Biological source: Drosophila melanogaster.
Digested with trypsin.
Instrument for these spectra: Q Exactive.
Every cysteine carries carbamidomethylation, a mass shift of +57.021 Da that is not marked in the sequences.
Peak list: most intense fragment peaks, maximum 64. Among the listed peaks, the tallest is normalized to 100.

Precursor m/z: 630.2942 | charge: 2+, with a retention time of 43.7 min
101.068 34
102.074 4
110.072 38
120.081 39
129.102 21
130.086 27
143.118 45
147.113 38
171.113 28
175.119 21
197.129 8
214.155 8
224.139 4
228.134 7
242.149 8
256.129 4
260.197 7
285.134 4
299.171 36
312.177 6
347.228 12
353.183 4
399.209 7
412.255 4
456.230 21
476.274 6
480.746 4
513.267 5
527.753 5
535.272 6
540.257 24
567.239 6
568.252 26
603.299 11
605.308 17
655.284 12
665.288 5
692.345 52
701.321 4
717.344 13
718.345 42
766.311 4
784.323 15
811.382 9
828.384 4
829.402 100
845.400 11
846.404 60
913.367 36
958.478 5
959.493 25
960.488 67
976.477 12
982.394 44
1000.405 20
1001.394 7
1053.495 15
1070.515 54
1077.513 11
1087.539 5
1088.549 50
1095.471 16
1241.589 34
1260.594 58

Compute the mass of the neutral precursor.
In daltons, 1258.574, from (m/z − 1.00728) × 2.

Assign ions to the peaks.
110.072,imm(H)
120.081,imm(F)
129.102,y1-H2O
130.086,y1-NH3
147.113,y1
256.129,a3
260.197,y2
285.134,FH internal
347.228,y3
476.274,y4
540.257,a5
568.252,b5
605.308,y5
655.284,b6
692.345,y6
766.311,b7-H2O
784.323,b7
811.382,y7-H2O
829.402,y7
913.367,b8
976.477,y8
982.394,b9-H2O
1000.405,b9
1077.513,y9
1095.471,b10-H2O

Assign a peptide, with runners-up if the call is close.
[Gln->pyro-Glu]-QATFHSEESIK
Confidence: 0.90
Probably co-isolated: AVQLQNFGSHR [z=2] - b2 171.113, y1 175.119, b3 299.171, y2 312.177, y3 399.209, b4 412.255, y4 456.230, y5 603.299, y6 717.344, y7 845.400, y8 958.478